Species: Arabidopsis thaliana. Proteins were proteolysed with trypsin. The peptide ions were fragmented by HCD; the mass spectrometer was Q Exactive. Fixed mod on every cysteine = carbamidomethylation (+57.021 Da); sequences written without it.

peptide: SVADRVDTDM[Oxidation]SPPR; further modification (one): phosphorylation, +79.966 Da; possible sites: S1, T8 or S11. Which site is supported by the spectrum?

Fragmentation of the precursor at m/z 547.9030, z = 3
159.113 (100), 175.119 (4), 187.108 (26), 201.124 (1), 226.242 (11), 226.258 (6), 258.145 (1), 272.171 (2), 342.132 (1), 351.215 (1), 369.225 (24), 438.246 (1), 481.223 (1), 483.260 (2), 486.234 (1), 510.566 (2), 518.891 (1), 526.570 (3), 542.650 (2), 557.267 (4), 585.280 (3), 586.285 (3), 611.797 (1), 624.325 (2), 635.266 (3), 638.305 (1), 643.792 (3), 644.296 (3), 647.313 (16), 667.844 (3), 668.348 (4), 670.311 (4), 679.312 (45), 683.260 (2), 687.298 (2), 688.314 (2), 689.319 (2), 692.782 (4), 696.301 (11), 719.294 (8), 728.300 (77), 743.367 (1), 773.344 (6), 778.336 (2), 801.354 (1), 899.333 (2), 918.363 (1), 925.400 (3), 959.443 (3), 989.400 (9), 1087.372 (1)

S11 is the site: SVADRVDTDM[Oxidation]S[Phospho]PPR. Putting the modification on S11 matches y5²⁺ at 342.132, y5 at 683.260 and b9 at 959.443; putting it on T8 does not. Take b2 at 187.108, y11²⁺ at 692.782 and y12²⁺ at 728.300: this evidence fits S11 and not S1.

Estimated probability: 99%
Annotated peaks: 159.11 = a2 | 175.12 = y1 | 187.11 = b2 | 258.15 = b3 | 272.17 = y2 | 342.13 = y5²⁺ | 351.22 = y3-H2O | 369.23 = y3 | 438.25 = y4-H3PO4 | 486.23 = internal DRVD | 518.89 = y13³⁺ | 526.57 = precursor-CH4SO³⁺ | 585.28 = y5-H3PO4 | 586.29 = y10-H3PO4²⁺ | 635.27 = y10²⁺ | 643.79 = y11-H3PO4²⁺ | 644.30 = y11-H3PO4²⁺ iso1 | 679.31 = y12-H3PO4²⁺ | 683.26 = y5 | 692.78 = y11²⁺ | 696.30 = y12-CH4SO²⁺ | 719.29 = y12-H2O²⁺ | 728.30 = y12²⁺ | 743.37 = b7 | 801.35 = y7-H3PO4 | 899.33 = y7 | 959.44 = b9